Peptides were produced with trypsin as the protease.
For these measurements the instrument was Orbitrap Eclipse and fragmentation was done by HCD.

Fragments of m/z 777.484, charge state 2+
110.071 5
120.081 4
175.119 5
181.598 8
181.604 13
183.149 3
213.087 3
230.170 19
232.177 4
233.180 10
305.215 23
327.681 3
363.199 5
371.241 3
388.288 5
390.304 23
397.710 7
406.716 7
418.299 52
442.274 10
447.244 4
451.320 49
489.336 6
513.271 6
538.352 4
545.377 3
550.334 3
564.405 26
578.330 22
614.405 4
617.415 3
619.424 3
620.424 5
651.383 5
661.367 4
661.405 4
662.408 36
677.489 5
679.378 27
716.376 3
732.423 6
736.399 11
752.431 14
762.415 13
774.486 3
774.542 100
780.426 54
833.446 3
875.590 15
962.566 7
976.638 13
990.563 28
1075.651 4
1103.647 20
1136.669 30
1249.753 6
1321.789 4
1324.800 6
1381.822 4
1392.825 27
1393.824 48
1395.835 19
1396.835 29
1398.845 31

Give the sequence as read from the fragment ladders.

The precursor has m/z 777.484 and charge 2+, which gives a neutral mass of 1552.953 Da.

For the y series, read from the C-terminus and start from water plus a proton (19.018):
y1 451.320: +432.302 = K(+304.21)
y2 564.405: +113.085 = L/I
y3 677.489: +113.084 = L/I
y4 774.542: +97.053 = P
y5 875.590: +101.048 = T
y6 976.638: +101.048 = T
y7 1136.669: +160.031 = C(+57.02)
Beyond the last y ion, up to the whole peptide (MH+): 417.29 = L/I with the terminal +304.21

b series, N-terminal residue first, counted from a proton (1.007):
b1 418.299: +417.292 = L/I with the terminal +304.21
b2 578.330: +160.031 = C(+57.02)
b3 679.378: +101.048 = T
b4 780.426: +101.048 = T
b6 990.563: +210.137 = a gap consistent with L/I + P
b7 1103.647: +113.084 = L/I
What remains between the final b ion and the whole peptide (MH+, less water)? 432.30 = K(+304.21)

Matched to (+304.21)-IC(+57.02)TTPLLK(+304.21), 1552.951 Da calc. Note that the steps do not separate L from I.

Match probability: 99%
Ion assignments: 451.32 [y1], 564.41 [y2], 677.49 [y3], 774.54 [y4], 875.59 [y5], 976.64 [y6], 1136.67 [y7], 418.30 [b1], 578.33 [b2], 679.38 [b3], 780.43 [b4], 990.56 [b6], 1103.65 [b7], 661.37 [b3-H2O], 762.42 [b4-H2O], 390.30 [a1], 550.33 [a2], 651.38 [a3], 752.43 [a4], 962.57 [a6], 1075.65 [a7], 305.22 [whole tag]